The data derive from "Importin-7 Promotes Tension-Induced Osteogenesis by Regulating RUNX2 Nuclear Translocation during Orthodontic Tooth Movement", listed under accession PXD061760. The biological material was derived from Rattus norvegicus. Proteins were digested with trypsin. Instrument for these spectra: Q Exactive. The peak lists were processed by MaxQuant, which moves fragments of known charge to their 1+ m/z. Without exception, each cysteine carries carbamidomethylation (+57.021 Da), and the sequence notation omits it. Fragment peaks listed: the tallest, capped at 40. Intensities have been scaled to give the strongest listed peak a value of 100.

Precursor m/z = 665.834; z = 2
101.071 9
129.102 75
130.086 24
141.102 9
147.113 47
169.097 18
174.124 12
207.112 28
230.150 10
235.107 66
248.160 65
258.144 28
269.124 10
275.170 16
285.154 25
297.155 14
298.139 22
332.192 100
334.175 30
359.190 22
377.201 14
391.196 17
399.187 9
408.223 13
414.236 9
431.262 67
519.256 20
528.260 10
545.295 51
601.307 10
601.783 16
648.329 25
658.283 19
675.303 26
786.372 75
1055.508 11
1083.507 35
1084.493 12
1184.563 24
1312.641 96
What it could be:
  EREENKPAETK, probability 0.99
Modified residues: none
Calculated monoisotopic mass: 1329.6525 Da
Intensity explained: 45%
Organism: Rattus norvegicus
Order not shown by the fragments: R2-N5, P7-A8
Matched peaks: [(129.102, "y1-H2O"), (130.086, "y1-NH3"), (147.113, "y1"), (230.150, "y2-H2O"), (248.160, "y2"), (269.124, "b2-NH3"), (298.139, "int(PAE)"), (359.190, "y3-H2O"), (377.201, "y3"), (399.187, "int(PAET)"), (528.260, "y5-NH3"), (545.295, "y5"), (601.307, "y10++"), (658.283, "b5"), (786.372, "b6"), (1055.508, "a9"), (1083.507, "b9"), (1184.563, "b10")]